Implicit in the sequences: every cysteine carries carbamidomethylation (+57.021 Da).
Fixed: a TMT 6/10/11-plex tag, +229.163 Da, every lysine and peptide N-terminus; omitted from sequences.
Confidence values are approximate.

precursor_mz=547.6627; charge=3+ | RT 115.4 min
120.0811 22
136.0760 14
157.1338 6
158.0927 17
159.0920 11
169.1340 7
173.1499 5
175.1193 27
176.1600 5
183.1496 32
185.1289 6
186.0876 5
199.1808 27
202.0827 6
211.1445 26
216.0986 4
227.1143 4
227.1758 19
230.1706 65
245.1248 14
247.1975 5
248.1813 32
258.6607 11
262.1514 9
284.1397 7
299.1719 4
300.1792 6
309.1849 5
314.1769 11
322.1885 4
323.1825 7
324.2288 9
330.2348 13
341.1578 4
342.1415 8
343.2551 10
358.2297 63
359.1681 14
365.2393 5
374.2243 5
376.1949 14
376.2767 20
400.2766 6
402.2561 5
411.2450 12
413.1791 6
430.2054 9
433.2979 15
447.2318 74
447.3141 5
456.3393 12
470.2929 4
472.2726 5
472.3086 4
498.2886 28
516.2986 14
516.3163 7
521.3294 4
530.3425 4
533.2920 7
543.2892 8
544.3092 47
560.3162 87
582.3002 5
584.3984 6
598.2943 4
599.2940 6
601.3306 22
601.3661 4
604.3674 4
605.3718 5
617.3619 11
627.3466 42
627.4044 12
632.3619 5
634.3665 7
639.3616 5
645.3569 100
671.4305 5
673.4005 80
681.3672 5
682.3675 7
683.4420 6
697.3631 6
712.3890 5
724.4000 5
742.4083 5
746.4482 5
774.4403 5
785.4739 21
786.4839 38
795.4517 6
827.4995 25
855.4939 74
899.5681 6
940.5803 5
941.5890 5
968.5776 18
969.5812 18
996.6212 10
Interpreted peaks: 175.1193 (y1 +R), 262.1514 (y2 +S), 376.1949 (y3 +N), 447.2318 (y4 +A), 560.3162 (y5 +L), 673.4005 (y6 +I), 786.4839 (y7 +I), 899.5681 (y8 +L), 996.6212 (y9 +P), 358.2297 (b1 +Q), 544.3092 (b2 +W), 645.3569 (b3 +T), 742.4083 (b4 +P), 855.4939 (b5 +L), 968.5776 (b6 +I), 158.0927 (y1-NH3), 245.1248 (y2-NH3), 359.1681 (y3-NH3), 430.2054 (y4-NH3), 543.2892 (y5-NH3), 627.3466 (b3-H2O), 724.4000 (b4-H2O), 330.2348 (a1), 516.3163 (a2), 617.3619 (a3), 827.4995 (a5), 940.5803 (a6), 157.1338 (internal LA-CO), 183.1496 (internal PL-CO), 185.1289 (internal LA), 186.0876 (internal AN), 199.1808 (internal LI-CO), 202.0827 (internal NS), 211.1445 (internal PL), 227.1758 (internal LI), 299.1719 (internal LAN), 324.2288 (internal PLI), 159.0920 (imm(W)), 230.1706 (intact tag), 941.5890 (a6 13C), 969.5812 (b6 13C)
Peptide call: QWTPLIILANSR (prob. 99%)
PTMs: only the fixed ones
Formula: C73[13C]4H126N19[15N]O19
Explained intensity: 68%
Cleavages seen: 11 of 11

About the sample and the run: organism=Mus musculus. Proteolysis was carried out with trypsin. Acquisition instrument: Orbitrap Fusion Lumos.